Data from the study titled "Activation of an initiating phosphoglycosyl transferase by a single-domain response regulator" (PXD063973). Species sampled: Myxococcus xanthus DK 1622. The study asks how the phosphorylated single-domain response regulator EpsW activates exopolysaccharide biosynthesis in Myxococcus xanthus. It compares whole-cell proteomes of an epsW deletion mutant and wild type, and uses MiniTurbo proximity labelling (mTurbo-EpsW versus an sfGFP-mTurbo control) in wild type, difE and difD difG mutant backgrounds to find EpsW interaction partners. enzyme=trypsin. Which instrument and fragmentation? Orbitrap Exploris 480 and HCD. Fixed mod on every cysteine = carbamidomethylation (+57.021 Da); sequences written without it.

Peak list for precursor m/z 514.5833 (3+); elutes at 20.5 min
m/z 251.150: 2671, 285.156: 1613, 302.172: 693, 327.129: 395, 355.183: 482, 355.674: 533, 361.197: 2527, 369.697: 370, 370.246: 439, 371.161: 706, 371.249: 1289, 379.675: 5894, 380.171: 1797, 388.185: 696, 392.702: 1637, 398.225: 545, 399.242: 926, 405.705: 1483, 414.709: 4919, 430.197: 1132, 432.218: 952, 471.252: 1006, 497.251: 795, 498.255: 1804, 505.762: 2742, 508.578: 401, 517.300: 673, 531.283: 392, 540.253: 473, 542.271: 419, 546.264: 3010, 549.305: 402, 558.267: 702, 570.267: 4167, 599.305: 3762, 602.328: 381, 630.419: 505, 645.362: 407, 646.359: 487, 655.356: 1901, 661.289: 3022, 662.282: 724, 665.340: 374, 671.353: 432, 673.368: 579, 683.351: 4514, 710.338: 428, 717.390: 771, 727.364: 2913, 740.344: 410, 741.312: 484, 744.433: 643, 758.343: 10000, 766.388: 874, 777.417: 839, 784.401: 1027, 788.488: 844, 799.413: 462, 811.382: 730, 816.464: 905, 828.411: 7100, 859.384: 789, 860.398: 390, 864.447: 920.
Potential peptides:
1) HLFDGITPDNAGER (99%)
Formula: C66H100N20O23; Intensity explained: 46%; Bonds covered: 7 of 13; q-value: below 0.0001; Protein's organism: Myxococcus xanthus
Labelled peaks: y4 432.218, y5 546.264, y6 661.289, y7 758.343, y7++ 379.675, y8 859.384, y8++ 430.197, b2 251.150, b5 570.267, b6 683.351, b7 784.401, b7++ 392.702, y7-NH3 741.312, y7-NH3++ 371.161, b6-H2O 665.340, b7-H2O 766.388, a5 542.271, a6 655.356, precursor-H2O+++ 508.578, internal PDN 327.129